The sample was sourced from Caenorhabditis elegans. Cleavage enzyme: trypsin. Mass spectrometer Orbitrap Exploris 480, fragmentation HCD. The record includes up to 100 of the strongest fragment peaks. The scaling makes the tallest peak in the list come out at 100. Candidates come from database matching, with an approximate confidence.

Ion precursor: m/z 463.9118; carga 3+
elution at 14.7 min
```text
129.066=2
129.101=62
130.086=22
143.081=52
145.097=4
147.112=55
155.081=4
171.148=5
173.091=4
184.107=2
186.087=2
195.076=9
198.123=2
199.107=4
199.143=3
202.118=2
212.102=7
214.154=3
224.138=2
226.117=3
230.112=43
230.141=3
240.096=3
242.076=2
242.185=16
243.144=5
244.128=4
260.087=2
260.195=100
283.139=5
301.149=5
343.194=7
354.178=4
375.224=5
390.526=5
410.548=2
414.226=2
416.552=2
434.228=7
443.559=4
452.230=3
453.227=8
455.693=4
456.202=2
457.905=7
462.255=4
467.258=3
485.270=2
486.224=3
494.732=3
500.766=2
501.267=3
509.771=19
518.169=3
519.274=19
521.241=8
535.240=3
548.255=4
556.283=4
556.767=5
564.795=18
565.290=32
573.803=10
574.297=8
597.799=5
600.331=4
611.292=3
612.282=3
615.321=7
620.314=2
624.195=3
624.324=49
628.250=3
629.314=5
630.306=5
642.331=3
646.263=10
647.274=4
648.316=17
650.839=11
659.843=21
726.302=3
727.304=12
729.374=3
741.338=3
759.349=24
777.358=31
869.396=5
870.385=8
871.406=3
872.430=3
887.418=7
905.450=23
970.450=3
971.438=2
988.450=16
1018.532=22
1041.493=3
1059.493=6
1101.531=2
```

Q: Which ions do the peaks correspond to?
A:
ion	m/z
y1	147.112
y2	260.195
y3	375.224
y4	462.255
y5	519.274
y6	648.316
y7	777.358
y8	905.450
y8^2	453.227
y9	1018.532
y9^2	509.771
y10^2	573.803
y11^2	624.324
y11^3	416.552
y12^2	659.843
b2	143.081
b3	244.128
b5	485.270
y1-H2O	129.101
y1-NH3	130.086
y2-H2O	242.185
y5-H2O	501.267
y6-H2O	630.306
y7-H2O	759.349
y9-H2O^2	500.766
y10-H2O^2	564.795
y10-NH3^2	565.290
y11-H2O^2	615.321
y12-H2O^2	650.839
b3-H2O	226.117
b4-H2O	354.178
b5-H2O	467.258
b11-H2O^2	556.767
parent-H2O^3	457.905
AT-CO internal	145.097
AT-H2O internal	155.081
AT internal	173.091
TQ-CO internal	202.118
TQ-H2O internal	212.102
TQ internal	230.112
GSD-H2O internal	242.076
GSD internal	260.087
ATQ-H2O internal	283.139
ATQ internal	301.149
TQL internal	343.194

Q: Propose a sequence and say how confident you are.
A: AATQLKEEGSDIK, confident